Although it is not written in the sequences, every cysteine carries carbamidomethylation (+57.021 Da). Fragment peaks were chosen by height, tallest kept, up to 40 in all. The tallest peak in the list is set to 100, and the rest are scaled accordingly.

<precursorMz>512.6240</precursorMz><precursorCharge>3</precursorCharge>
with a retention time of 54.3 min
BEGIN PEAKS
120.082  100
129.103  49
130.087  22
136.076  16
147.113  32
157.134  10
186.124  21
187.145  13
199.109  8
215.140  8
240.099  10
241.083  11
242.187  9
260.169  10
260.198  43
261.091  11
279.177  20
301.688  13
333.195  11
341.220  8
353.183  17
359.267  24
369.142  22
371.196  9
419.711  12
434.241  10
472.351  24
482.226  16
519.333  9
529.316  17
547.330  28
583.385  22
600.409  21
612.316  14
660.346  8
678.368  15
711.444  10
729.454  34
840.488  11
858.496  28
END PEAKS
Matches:
#1 FGKTIMEEQLVLK	firm, 99%
Modifications: none
Monoisotopic mass: 1534.8429 Da
Precursor mass error: +4.7 ppm
Organism: Homo sapiens
Order not shown by the fragments: F1-K3
Ions assigned: 120.082 = imm. F, 129.103 = y1-H2O, 130.087 = y1-NH3, 147.113 = y1, 186.124 = internal-GK, 187.145 = internal-TI-CO, 215.140 = internal-TI, 242.187 = y2-H2O, 260.198 = y2, 261.091 = internal-ME, 333.195 = b3, 341.220 = internal-QLV, 353.183 = internal-EQL-H2O, 359.267 = y3, 371.196 = internal-EQL, 434.241 = b4, 472.351 = y4, 519.333 = a5, 529.316 = b5-H2O, 547.330 = b5, 583.385 = y5-NH3, 600.409 = y5, 678.368 = b6, 711.444 = y6-H2O, 729.454 = y6, 840.488 = y7-H2O, 858.496 = y7

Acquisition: Source species: Homo sapiens. Proteolysis: trypsin. Fragmentation by HCD.